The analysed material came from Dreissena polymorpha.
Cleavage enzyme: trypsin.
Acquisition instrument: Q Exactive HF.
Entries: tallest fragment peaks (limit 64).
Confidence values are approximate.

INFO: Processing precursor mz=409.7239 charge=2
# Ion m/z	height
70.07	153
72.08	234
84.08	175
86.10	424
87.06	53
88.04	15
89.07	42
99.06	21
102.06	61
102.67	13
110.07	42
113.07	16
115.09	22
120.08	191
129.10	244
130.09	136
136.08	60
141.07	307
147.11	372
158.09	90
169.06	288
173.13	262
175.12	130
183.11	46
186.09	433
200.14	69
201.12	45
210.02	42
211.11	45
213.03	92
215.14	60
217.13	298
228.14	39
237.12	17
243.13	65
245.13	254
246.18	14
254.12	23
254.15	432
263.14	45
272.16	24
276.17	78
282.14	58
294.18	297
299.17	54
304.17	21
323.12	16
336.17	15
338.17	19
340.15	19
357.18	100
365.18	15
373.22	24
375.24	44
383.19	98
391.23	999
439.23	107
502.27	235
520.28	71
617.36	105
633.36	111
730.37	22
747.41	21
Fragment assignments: 147.11 (y1 +K) | 294.18 (y2 +F) | 391.23 (y3 +P) | 520.28 (y4 +E) | 633.36 (y5 +L) | 747.41 (y6 +N) | 186.09 (b2 +AN) | 299.17 (b3 +L) | 129.10 (y1-H2O) | 130.09 (y1-NH3) | 373.22 (y3-H2O) | 502.27 (y4-H2O) | 730.37 (y6-NH3) | 169.06 (b2-NH3) | 282.14 (b3-NH3) | 158.09 (a2) | 200.14 (NL-CO internal) | 215.14 (LE-CO internal) | 217.13 (PF-CO internal) | 228.14 (NL internal) | 243.13 (LE internal) | 245.13 (PF internal) | 357.18 (NLE internal) | 70.07 (immonium P) | 84.08 (immonium K-NH3) | 86.10 (immonium L/I) | 87.06 (immonium N) | 102.06 (immonium E) | 120.08 (immonium F)
Top candidate: ANLEPFK (high)
Molecular formula: C38H59N9O11; Calculated monoisotopic mass: 817.4334 Da; Precursor mass error: -0.2 ppm; Bonds covered: 6 of 6; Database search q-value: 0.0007; Source protein: KY-like immunoglobulin-like domain-containing protein (DPMN_098605, A0A9D4LCH7); Residues whose order the peaks leave open: none